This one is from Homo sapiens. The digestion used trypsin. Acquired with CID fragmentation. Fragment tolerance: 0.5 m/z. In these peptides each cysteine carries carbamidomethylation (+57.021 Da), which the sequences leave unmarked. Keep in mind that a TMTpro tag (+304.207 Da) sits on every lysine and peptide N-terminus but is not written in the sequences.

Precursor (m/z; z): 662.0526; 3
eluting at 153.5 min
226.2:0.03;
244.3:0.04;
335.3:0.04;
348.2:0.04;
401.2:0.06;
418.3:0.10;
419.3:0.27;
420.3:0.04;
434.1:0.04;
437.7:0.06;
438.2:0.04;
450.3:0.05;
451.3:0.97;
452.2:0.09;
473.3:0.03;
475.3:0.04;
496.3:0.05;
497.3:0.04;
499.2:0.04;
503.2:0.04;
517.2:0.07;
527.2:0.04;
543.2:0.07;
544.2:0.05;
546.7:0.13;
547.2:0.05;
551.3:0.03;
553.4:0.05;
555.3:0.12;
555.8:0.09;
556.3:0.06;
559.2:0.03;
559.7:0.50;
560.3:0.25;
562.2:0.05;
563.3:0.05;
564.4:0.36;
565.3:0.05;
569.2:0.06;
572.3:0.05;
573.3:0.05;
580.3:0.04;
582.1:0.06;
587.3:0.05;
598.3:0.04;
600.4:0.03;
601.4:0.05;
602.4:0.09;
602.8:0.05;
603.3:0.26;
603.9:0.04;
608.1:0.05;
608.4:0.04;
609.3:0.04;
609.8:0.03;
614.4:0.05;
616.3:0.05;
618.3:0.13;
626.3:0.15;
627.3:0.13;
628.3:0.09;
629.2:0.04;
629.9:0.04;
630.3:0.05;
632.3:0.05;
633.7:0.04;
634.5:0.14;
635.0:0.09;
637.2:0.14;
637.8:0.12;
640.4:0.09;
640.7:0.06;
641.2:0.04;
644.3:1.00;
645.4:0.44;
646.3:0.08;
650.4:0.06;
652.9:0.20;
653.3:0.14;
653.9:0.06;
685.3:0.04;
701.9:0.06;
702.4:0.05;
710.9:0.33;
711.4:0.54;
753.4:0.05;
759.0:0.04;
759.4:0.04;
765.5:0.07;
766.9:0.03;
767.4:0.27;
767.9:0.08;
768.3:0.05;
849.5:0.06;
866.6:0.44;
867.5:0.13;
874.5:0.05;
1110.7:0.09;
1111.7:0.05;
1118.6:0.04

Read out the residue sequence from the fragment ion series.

With a charge of 3+, the precursor at m/z 662.0526 amounts to 1983.136 Da as a neutral molecule.

y series, read from the C-terminus, starting from water plus a proton (19.018):
y1 451.3: +432.3 = K(+304.21)
y2 564.4: +113.1 = L/I
y3 711.4: +147.0 = maybe F, or M(+15.99)
y4 874.5: +163.1 = Y
y6 1118.6: +244.1 = a gap that could be D + E, or F + P, or L/I + M, or M(+15.99) + P
Taking the last y ion from MH+ leaves 865.5 = a gap that could be E + K(+304.21), after taking off the terminal +304.21

Here is the b series, read from the N-terminus and starting from a proton (1.007):
b1 418.3: +417.3 = L/I with the terminal +304.21
b3 618.3: +200.0 = a gap that could be A + E, or L/I + S, or T + V
b4 765.5: +147.2 = F
b5 866.6: +101.1 = T
b7 1110.7: +244.1 = a gap that could be D + E, or F + P, or L/I + M, or M(+15.99) + P

The steps fix L<gap 200.0>FT<gap 244.1>Y<gap 147.0>LK, where a mass stands for residues that they leave open. Read L as L or I.

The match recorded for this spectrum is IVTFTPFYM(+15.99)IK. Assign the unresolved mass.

200.0 = VT (calculated 200.116)
244.1 = PF (calculated 244.121)
147.0 = M(+15.99) (calculated 147.035)
Calculated mass 1983.140 Da; observed 1983.136 Da.

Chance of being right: 99%
Interpreted peaks: 418.3 (b1) | 451.3 (y1) | 452.2 (y1 isotope) | 546.7 (b7-H2O++) | 555.8 (b7++) | 559.7 (y6++) | 564.4 (y2) | 565.3 (y2 isotope) | 600.4 (b3-H2O) | 618.3 (b3) | 637.2 (b8++) | 710.9 (b9++) | 711.4 (y3) | 765.5 (b4) | 767.4 (b10++) | 866.6 (b5) | 867.5 (b5 isotope) | 874.5 (y4) | 1110.7 (b7) | 1111.7 (b7 isotope) | 1118.6 (y6)